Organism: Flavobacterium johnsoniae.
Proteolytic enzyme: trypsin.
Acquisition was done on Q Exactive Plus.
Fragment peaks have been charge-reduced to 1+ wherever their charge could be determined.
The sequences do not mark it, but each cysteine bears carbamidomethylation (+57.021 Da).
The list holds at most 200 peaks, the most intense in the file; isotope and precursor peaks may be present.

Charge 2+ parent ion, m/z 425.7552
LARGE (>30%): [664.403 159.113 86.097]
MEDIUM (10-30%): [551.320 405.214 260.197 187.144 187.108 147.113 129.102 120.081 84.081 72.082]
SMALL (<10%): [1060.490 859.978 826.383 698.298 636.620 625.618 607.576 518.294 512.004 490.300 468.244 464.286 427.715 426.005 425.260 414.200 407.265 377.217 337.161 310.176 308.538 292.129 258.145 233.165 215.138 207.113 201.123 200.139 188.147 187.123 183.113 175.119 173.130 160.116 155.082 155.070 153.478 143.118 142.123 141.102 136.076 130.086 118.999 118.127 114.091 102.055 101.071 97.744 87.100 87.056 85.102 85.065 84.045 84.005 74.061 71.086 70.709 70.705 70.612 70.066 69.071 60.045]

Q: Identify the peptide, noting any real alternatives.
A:
* SVISGFIK: near certain, 99%

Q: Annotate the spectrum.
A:
- 60.05: a1
- 72.08: imm V
- 84.08: imm K-NH3
- 86.10: imm L/I
- 87.10: imm L/I isotope
- 120.08: imm F
- 129.10: y1-H2O
- 130.09: y1-NH3
- 147.11: y1
- 159.11: a2
- 160.12: a2 isotope
- 173.13: internal IS-CO
- 183.11: internal IS-H2O
- 187.11: b2
- 201.12: internal IS
- 258.15: internal ISG
- 260.20: y2
- 292.13: internal SGF
- 405.21: internal ISGF
- 407.27: y3
- 464.29: y4
- 551.32: y5
- 664.40: y6

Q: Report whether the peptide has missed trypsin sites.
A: No.